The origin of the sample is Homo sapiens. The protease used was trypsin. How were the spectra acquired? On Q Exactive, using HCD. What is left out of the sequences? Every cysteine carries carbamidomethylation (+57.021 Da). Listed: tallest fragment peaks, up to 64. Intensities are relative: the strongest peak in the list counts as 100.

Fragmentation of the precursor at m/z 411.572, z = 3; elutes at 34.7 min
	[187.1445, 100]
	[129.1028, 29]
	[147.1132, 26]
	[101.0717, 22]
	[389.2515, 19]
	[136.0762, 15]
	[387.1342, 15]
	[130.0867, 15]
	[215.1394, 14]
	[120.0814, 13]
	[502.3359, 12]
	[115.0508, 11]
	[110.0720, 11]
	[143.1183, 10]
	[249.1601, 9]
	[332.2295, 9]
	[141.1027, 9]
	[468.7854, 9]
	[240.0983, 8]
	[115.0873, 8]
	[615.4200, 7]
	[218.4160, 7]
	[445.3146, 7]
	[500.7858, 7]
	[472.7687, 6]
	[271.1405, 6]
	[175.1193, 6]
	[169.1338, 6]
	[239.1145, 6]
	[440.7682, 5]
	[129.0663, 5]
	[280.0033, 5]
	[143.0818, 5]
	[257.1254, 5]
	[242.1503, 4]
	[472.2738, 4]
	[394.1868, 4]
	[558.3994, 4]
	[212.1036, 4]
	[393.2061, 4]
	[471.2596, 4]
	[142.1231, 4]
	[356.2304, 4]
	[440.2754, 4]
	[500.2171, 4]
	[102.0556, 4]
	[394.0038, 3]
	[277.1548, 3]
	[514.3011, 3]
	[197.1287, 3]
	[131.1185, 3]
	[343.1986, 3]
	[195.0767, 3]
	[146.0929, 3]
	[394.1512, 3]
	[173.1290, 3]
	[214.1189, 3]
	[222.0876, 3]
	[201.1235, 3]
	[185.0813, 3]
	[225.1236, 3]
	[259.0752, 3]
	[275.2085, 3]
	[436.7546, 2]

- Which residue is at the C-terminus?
  The residue is lysine (K).

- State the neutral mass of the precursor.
  The m/z less the proton mass (1.00728), all multiplied by 3, is 1231.694 Da.

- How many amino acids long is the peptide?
  Number of residues: 9.

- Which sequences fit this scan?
  TLQQM[+15.9949]LLK[+114.0429]K
Assignment confidence: high, 99%

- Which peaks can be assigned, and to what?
  147.1132: y(1)
389.2515: y(2)
502.3359: y(3)
615.4200: y(4)
215.1394: b(2)
343.1986: b(3)
471.2596: b(4)
129.1028: y(1)-H2O
130.0867: y(1)-NH3
197.1287: b(2)-H2O
187.1445: a(2)
101.0717: immonium Q

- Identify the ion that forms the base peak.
  That's a(2) at m/z 187.1445, in other words the first 2 residues (TL), charge 1+, minus CO.